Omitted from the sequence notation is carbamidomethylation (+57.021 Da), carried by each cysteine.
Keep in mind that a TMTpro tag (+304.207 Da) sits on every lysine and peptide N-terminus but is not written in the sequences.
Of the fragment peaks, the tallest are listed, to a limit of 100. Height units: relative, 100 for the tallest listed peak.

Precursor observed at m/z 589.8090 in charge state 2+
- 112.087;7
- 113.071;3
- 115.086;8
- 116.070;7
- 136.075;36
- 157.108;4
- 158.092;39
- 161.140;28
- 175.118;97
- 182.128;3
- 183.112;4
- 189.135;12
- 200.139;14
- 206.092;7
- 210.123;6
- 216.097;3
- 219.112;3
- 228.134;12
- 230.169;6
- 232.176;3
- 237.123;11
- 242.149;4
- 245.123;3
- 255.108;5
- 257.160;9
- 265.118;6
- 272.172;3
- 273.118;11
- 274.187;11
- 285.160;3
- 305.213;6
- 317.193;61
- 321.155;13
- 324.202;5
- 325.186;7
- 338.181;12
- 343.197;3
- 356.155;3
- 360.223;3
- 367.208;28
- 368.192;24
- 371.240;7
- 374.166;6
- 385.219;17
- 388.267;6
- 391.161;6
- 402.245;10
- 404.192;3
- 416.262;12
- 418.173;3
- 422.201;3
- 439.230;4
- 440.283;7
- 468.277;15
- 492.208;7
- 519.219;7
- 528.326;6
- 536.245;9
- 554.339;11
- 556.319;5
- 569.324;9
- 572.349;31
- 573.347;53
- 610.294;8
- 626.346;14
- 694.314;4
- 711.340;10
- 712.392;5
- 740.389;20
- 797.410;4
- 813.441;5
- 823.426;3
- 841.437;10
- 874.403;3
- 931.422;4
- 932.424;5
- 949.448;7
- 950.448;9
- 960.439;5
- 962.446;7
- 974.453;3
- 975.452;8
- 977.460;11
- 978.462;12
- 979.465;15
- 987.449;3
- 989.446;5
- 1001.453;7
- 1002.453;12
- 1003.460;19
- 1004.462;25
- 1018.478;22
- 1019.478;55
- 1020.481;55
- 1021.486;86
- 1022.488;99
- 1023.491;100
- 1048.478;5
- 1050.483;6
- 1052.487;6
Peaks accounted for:
ion	m/z
y(1)	175.118
y(2)	338.181
y(3)	439.230
y(5)	610.294
y(6)	711.340
b(1)	468.277
b(2)	569.324
b(3)	626.346
b(4)	740.389
b(5)	841.437
y(1)-H2O	157.108
y(1)-NH3	158.092
y(2)-NH3	321.155
y(3)-NH3	422.201
y(4)-NH3	536.245
y(6)-NH3	694.314
b(5)-H2O	823.426
a(1)	440.283
a(4)	712.392
a(5)	813.441
int(TGN-H2O)	255.108
int(TGN)	273.118
int(TGNT)	374.166
imm R-NH3	112.087
imm Y	136.075
tag ion	305.213
Plausible peptides:
  YTGNTYR, 0.95
Modifications: only the fixed ones; Monoisotopic mass: 1177.6052 Da; Matched intensity: 25%; Source protein: Fibronectin (FN1, P02751); Taxon: Homo sapiens

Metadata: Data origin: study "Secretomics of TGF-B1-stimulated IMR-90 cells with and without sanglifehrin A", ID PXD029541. The sample comes from Homo sapiens. The sample was digested using trypsin.